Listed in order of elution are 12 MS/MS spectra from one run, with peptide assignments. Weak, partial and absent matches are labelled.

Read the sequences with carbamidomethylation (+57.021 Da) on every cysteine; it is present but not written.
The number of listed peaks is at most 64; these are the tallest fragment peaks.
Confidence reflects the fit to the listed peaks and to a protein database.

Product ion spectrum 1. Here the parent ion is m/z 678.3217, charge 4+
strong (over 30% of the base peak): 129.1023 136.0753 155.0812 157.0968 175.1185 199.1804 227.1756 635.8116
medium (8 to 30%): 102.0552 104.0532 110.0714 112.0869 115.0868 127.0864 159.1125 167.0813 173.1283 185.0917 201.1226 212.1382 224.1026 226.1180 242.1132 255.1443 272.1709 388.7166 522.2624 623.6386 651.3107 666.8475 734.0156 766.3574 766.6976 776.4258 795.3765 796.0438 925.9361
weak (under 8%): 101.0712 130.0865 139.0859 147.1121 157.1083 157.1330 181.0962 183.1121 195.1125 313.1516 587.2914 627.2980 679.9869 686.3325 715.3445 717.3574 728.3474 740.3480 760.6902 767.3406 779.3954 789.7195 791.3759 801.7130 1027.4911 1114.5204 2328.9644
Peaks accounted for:
y1 175.12
y2 272.17
y4 522.26
y5 651.31
y10 2+ 587.29
y11 2+ 635.81
b2 227.18
y1-H2O 157.11
y2-NH3 255.14
y11-NH3 2+ 627.30
a2 199.18
internal-SPG-H2O 224.10
internal-SPG 242.11
immonium E 102.06
immonium R-NH3 112.09
immonium Y 136.08
Possible peptides:
* IISPGSSTPSSTRS(+79.97)PPPGRDESYPR as its M+2 isotope [20%]
* IIS(+79.97)PGSSTPSSTRSPPPGRDESYPR as its M+2 isotope [20%]
* IISPGSST(+79.97)PSSTRSPPPGRDESYPR as its M+2 isotope [20%]
* IISPGSS(+79.97)TPSSTRSPPPGRDESYPR as its M+2 isotope [5%]
These differ only in where the modification sits.

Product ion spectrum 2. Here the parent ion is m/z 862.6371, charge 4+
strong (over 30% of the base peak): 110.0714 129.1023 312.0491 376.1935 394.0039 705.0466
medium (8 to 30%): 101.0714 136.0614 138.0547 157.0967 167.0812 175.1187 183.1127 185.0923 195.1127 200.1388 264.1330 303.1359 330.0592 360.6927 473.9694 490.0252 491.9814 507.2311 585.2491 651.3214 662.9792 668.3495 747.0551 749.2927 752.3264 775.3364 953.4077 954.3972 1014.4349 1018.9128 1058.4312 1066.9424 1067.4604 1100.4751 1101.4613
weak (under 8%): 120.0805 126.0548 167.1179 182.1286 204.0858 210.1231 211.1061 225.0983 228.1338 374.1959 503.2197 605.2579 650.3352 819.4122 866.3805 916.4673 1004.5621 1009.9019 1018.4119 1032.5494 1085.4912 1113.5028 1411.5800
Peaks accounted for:
y1 175.12
y3 376.19
y5 605.26
y5 2+ 303.14
y6 752.33
y7 866.38
y8 953.41
y9 1100.48
y12 1411.58
y18 2+ 1018.41
y19 2+ 1066.94
b2 228.13
y18-NH3 2+ 1009.90
y19-NH3 2+ 1058.43
y20-H2O 2+ 1101.46
b2-H2O 210.12
b2-NH3 211.11
b6-H3PO4 668.35
b6-NH3 749.29
b9-NH3 1014.43
b9-H2O 2+ 507.23
b10-H3PO4 1032.55
b10-NH3 1113.50
a1 101.07
a2 200.14
internal-PPSSTD 585.25
immonium H 110.07
immonium F 120.08
y18 2+ M+1 1018.91
Possible peptides:
* QVQSRS(+79.97)PPAVPSPPSSTDHSSHFSNFNDNSR as its M+1 isotope [65%]
* QVQS(+79.97)RSPPAVPSPPSSTDHSSHFSNFNDNSR as its M+1 isotope [20%]
These differ only in where the modification sits.

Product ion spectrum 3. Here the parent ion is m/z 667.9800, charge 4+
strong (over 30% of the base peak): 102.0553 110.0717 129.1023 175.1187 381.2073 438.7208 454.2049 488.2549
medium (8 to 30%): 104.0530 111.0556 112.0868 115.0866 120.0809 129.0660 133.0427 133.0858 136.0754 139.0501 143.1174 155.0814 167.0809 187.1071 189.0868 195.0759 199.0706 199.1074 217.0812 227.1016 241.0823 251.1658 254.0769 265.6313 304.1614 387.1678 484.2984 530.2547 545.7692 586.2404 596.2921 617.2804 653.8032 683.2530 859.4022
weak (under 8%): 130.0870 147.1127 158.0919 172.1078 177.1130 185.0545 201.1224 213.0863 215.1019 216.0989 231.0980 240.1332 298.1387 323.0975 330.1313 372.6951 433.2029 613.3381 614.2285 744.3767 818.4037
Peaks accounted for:
y1 175.12
y4 2+ 251.17
y6 2+ 381.21
y7 2+ 438.72
y8 2+ 488.25
y9 2+ 545.77
y10 2+ 596.29
y11 2+ 653.80
y1-NH3 158.09
y4-NH3 484.30
y5-NH3 613.34
y6-NH3 744.38
y6-NH3 2+ 372.70
y7-NH3 859.40
b2-H2O 241.08
b4-H2O 454.20
b5-H2O 614.23
a1 102.06
a2 231.10
internal-DV-CO 187.11
internal-DT-CO 189.09
internal-DT-H2O 199.07
internal-DV 215.10
internal-DT 217.08
internal-DVD 330.13
immonium M 104.05
immonium R-NH3 112.09
immonium C(cam) 133.04
Possible peptides:
* EEGRCS(+79.97)S(+79.97)S(+79.97)DDDTDVDMEGLRR [75%]

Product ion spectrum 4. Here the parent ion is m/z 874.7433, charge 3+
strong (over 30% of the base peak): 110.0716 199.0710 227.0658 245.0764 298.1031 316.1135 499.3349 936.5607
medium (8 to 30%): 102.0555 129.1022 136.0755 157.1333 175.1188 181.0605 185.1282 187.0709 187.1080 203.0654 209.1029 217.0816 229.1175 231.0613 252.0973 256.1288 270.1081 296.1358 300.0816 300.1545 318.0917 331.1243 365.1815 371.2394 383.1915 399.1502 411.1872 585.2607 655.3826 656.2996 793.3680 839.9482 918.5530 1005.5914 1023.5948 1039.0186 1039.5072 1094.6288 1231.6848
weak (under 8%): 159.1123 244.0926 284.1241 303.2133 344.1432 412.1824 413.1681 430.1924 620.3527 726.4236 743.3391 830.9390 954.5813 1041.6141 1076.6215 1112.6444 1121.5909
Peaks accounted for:
y2 303.21
y4 499.33
y20 2+ 1039.51
b2 245.08
b3 316.11
y1-H2O 129.10
y6-H3PO4 655.38
y7-H3PO4 726.42
y9-H3PO4 936.56
y10-H3PO4 1023.59
y11-H3PO4 1094.63
y12-H3PO4 1231.68
y17-H3PO4 2+ 839.95
b2-H2O 227.07
b3-H2O 298.10
b4-H2O 411.19
a1 102.06
a2 217.08
internal-AL-CO 157.13
internal-SV-CO 159.11
internal-AL 185.13
internal-DA 187.07
internal-SV 187.11
internal-DS 203.07
internal-HA 209.10
internal-LD 229.12
internal-DD 231.06
internal-ASP 256.13
internal-HAS 296.14
internal-DDS-H2O 300.08
internal-DAL 300.15
internal-DDS 318.09
internal-LDD 344.14
immonium H 110.07
Possible peptides:
* EDALDDSVSSSSVHASPLASS(+79.97)PVRK as its M+1 isotope [85%]
* EDALDDSVSSSSVHASPLAS(+79.97)SPVRK as its M+1 isotope [10%]
These differ only in where the modification sits.

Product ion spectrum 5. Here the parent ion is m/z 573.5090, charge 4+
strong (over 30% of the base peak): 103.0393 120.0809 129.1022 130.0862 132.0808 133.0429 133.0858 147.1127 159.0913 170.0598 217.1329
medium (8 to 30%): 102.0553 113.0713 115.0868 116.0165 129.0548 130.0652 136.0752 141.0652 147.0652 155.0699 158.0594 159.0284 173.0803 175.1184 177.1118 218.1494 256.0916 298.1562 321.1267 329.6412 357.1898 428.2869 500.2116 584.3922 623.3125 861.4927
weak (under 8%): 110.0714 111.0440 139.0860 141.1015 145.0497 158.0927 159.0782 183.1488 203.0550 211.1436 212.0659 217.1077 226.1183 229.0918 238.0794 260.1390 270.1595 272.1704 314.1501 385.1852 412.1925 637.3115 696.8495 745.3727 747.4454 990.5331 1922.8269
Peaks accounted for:
y1 147.11
y2 218.15
y4 428.29
y5 584.39
y6 747.45
y7 861.49
y8 990.53
b2 2+ 158.09
y1-H2O 129.10
y1-NH3 130.09
y11-H3PO4 2+ 623.31
y12-H3PO4 2+ 696.85
y13-H3PO4 2+ 745.37
b2-NH3 298.16
b3-NH3 412.19
internal-KNN 357.19
immonium E 102.06
immonium F 120.08
immonium C(cam) 133.04
immonium Y 136.08
immonium W 159.09
Possible peptides:
* WKNNCPFS(+79.97)ADENYRPLAK as its M+1 isotope [98%]

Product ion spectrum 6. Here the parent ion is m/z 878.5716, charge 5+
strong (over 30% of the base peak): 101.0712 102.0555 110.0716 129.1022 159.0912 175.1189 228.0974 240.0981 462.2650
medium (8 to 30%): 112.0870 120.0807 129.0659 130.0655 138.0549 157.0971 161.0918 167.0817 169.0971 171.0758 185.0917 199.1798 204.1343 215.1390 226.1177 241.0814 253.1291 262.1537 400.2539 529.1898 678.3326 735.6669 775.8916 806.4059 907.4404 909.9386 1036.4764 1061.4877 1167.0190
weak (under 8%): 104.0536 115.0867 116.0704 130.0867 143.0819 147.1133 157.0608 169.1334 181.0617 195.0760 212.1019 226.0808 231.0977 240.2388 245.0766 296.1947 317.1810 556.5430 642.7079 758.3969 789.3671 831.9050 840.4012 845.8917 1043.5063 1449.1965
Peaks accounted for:
y1 175.12
y2 262.15
y4 462.27
y6 678.33
y7 806.41
y8 907.44
y9 1036.48
y14 2+ 775.89
y15 2+ 840.40
y7-NH3 789.37
y15-NH3 2+ 831.91
b2-H3PO4 171.08
b3-H3PO4 228.10
immonium Q 101.07
immonium E 102.06
immonium R-NH3 112.09
immonium F 120.08
immonium W 159.09
Possible peptides:
* S(+79.97)TGVSFWTQDSDENEQEQQSDTEEGSNKKETQTDSISR as its M+1 isotope [25%]
* ST(+79.97)GVSFWTQDSDENEQEQQSDTEEGSNKKETQTDSISR as its M+1 isotope [15%]
* STGVS(+79.97)FWTQDSDENEQEQQSDTEEGSNKKETQTDSISR as its M+1 isotope [15%]
* STGVSFWTQDSDENEQEQQS(+79.97)DTEEGSNKKETQTDSISR as its M+1 isotope [10%]
These differ only in where the modification sits.

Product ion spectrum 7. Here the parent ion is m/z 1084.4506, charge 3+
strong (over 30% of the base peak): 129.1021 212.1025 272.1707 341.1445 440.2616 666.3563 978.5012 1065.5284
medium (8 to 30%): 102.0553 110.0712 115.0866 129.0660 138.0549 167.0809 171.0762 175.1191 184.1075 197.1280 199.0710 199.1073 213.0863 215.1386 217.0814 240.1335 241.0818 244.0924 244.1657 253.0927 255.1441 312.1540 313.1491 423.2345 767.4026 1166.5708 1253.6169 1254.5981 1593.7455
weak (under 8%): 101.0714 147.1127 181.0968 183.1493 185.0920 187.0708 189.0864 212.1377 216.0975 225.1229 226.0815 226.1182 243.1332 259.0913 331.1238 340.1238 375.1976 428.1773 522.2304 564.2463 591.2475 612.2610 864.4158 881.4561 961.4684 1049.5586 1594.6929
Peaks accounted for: -
Possible peptides: unidentified

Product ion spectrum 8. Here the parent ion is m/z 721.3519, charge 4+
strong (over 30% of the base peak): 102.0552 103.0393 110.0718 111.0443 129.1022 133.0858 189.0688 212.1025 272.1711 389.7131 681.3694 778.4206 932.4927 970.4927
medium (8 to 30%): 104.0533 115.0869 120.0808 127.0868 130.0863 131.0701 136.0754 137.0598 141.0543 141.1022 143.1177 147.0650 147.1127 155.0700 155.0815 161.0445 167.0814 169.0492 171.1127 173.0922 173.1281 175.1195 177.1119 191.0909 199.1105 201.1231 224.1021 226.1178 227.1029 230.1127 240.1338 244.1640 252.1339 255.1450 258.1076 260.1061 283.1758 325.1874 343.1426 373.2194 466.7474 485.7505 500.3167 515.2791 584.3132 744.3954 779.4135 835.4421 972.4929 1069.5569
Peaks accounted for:
y1 175.12
y2 272.17
y6 744.40
y8 970.49
y8 2+ 485.75
y9 1069.56
b2 189.07
b3 260.11
y2-NH3 255.15
b4-H3PO4 343.14
internal-AGT-H2O 212.10
internal-AGT 230.11
internal-PFK 373.22
immonium E 102.06
immonium M 104.05
immonium F 120.08
Possible peptides:
* MGAT(+79.97)PTPFKSTGDIAGTVVPETNKEPR as its M+1 isotope [30%]
* MGATPT(+79.97)PFKSTGDIAGTVVPETNKEPR as its M+1 isotope [30%]
* MGATPTPFKS(+79.97)TGDIAGTVVPETNKEPR as its M+1 isotope [15%]
* MGATPTPFKST(+79.97)GDIAGTVVPETNKEPR as its M+1 isotope [5%]
These differ only in where the modification sits.

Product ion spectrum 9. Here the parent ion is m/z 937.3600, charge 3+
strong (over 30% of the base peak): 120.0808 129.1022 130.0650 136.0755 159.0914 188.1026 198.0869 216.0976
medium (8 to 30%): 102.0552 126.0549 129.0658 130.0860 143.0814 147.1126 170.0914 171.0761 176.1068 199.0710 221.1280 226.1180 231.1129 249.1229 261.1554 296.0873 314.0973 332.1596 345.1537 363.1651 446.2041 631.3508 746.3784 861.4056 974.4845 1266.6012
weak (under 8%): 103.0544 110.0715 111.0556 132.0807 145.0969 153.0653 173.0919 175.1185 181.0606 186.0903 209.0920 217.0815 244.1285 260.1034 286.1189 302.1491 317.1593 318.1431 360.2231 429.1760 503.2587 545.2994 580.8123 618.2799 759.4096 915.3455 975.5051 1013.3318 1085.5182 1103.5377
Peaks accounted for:
y1 147.11
y2 261.16
y3 360.22
y5 631.35
y6 746.38
y7 861.41
y8 974.48
y9 1103.54
y10 1266.60
b2 216.10
b3 363.17
y1-H2O 129.10
y1-NH3 130.09
y2-NH3 244.13
y9-H2O 1085.52
b2-H2O 198.09
b2-NH3 199.07
b3-H2O 345.15
b4-H2O 446.20
a2 188.10
internal-TA-CO 145.10
internal-TA 173.09
internal-TF-CO 221.13
internal-TF-H2O 231.11
internal-TF 249.12
immonium E 102.06
immonium F 120.08
immonium Y 136.08
immonium W 159.09
Possible peptides:
* NTFTAWS(+79.97)DEES(+79.97)DYEIDDRDVNK as its M+1 isotope [65%]
* NTFT(+79.97)AWS(+79.97)DEESDYEIDDRDVNK as its M+1 isotope [15%]
* NTFT(+79.97)AWSDEES(+79.97)DYEIDDRDVNK as its M+1 isotope [10%]
These differ only in where the modification sits.

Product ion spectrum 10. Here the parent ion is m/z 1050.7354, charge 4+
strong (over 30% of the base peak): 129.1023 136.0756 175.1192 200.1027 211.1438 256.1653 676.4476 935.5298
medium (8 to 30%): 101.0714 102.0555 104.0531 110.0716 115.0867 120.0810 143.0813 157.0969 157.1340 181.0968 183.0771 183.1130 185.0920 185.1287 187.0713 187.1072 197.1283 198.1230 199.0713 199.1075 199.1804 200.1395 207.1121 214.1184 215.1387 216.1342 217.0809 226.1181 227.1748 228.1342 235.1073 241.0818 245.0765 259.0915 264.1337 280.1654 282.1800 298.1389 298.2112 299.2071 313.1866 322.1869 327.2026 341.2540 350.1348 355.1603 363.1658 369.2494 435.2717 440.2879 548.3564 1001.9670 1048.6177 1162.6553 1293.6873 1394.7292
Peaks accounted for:
y1 175.12
y2 322.19
y3 435.27
y4 548.36
y5 676.45
y8 935.53
y9 1048.62
y10 1162.66
y11 1293.69
y12 1394.73
b2 143.08
b3 256.17
b4 369.25
b5 440.29
a2 115.09
a4 341.25
internal-ALL 298.21
internal-LAQ 313.19
immonium Q 101.07
immonium E 102.06
immonium M 104.05
immonium F 120.08
immonium Y 136.08
Possible peptides:
* AALLAQY(+79.97)ADVTDEEDEADEKDDSGATTMNIGSDKLLFR as its M+2 isotope [30%]
* AALLAQYADVT(+79.97)DEEDEADEKDDSGATTMNIGSDKLLFR as its M+2 isotope [25%]
* AALLAQYADVTDEEDEADEKDDS(+79.97)GATTMNIGSDKLLFR as its M+2 isotope [25%]
* AALLAQYADVTDEEDEADEKDDSGAT(+79.97)TMNIGSDKLLFR as its M+2 isotope [10%]
These differ only in where the modification sits.

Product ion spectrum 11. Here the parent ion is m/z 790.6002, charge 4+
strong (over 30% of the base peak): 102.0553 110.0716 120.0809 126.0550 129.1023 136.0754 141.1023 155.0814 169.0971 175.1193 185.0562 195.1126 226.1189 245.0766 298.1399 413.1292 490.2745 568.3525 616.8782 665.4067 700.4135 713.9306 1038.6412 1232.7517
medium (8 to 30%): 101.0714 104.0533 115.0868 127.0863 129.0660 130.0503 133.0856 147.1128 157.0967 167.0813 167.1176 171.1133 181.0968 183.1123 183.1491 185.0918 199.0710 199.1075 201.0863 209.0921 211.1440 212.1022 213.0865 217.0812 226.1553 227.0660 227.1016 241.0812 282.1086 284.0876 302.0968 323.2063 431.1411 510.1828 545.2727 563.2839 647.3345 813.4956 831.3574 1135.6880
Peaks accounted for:
y1 175.12
y4 490.27
y6 700.41
y7 813.50
y9 1038.64
y10 1135.69
y10 2+ 568.35
y11 1232.75
y11 2+ 616.88
y12 2+ 665.41
y13 2+ 713.93
internal-GPA 226.12
internal-DEG-H2O 284.09
internal-PAE 298.14
internal-DEG 302.10
internal-PPK 323.21
internal-EDEG 431.14
immonium E 102.06
immonium F 120.08
Possible peptides:
* DDPS(+79.97)DVT(+79.97)DEDEGPAEPPPPPKLPLPAFR as its M+1 isotope [90%]

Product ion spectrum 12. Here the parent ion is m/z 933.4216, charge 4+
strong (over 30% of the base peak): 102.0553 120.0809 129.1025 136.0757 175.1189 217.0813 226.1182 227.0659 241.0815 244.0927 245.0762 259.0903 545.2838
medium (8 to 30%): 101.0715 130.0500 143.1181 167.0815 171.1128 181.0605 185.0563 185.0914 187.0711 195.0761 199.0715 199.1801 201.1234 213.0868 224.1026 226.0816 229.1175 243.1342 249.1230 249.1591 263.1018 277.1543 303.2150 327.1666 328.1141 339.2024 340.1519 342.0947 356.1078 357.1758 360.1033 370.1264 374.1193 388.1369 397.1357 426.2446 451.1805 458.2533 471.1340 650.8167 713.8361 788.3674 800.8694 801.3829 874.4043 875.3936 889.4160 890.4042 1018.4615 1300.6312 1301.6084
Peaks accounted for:
y1 175.12
y3 458.25
y4 545.28
y6 788.37
y7 889.42
y8 1018.46
y11 1300.63
y11 2+ 650.82
b2 277.15
y13-H3PO4 2+ 713.84
y15-H3PO4 2+ 800.87
y16-H3PO4 2+ 874.40
a2 249.16
internal-LQD 357.18
internal-STFD 451.18
immonium Q 101.07
immonium E 102.06
immonium F 120.08
immonium Y 136.08
Possible peptides:
* LYTTDQSTFDILQDLEFSSGS(+79.97)PGKETNESPWR as its M+2 isotope [75%]
* LYTTDQSTFDILQDLEFS(+79.97)SGSPGKETNESPWR as its M+2 isotope [10%]
* LYTTDQSTFDILQDLEFSS(+79.97)GSPGKETNESPWR as its M+2 isotope [5%]
These differ only in where the modification sits.

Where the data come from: Species sampled: Homo sapiens. The sample: health: multiple myeloma; strain: MM.1S; extract: phosphopeptide enrichment (Fe3+-IMAC). The proteins were cleaved with trypsin. Spectra were acquired by HCD fragmentation; the instrument was Q Exactive Plus.